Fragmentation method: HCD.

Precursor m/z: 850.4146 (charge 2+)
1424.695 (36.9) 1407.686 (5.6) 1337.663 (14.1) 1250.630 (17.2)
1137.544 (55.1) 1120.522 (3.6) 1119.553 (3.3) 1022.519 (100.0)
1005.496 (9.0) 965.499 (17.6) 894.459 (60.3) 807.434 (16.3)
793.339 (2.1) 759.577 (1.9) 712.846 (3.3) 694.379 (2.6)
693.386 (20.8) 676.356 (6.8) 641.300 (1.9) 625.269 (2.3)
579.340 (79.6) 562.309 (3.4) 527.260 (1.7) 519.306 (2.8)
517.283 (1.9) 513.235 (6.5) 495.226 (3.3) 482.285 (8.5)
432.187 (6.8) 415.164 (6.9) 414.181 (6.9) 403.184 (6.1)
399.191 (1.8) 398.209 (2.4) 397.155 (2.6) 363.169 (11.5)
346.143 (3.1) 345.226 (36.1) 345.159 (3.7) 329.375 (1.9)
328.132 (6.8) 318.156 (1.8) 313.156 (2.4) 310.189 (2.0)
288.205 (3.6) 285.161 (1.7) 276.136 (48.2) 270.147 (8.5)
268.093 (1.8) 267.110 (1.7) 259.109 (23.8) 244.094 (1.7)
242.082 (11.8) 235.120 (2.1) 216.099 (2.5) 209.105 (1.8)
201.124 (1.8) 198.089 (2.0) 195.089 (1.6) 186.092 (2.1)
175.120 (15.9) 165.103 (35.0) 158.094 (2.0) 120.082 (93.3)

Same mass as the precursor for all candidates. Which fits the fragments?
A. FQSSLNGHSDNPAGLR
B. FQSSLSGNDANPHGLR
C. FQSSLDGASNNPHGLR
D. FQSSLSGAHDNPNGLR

Choice C (FQSSLDGASNNPHGLR). Counting the matched b and y ions gives 10 for A, 13 for B, 17 for C and 10 for D.

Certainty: 99%
Marked peaks: 120.082 immonium F, 158.094 y1-NH3, 175.120 y1, 195.089 internal HG, 198.089 internal QS-H2O, 201.124 internal SL, 216.099 internal QS, 235.120 internal PH, 244.094 internal DGA, 259.109 b2-NH3, 276.136 b2, 288.205 y2, 345.159 b3-H2O, 345.226 y3, 346.143 b3-NH3, 363.169 b3, 403.184 internal SSLD, 432.187 b4-H2O, 482.285 y4, 562.309 y5-NH3, 579.340 y5, 676.356 y6-NH3, 693.386 y6, 712.846 y14++, 807.434 y7, 894.459 y8, 965.499 y9, 1005.496 y10-NH3, 1022.519 y10, 1120.522 y11-NH3, 1137.544 y11, 1250.630 y12, 1337.663 y13, 1424.695 y14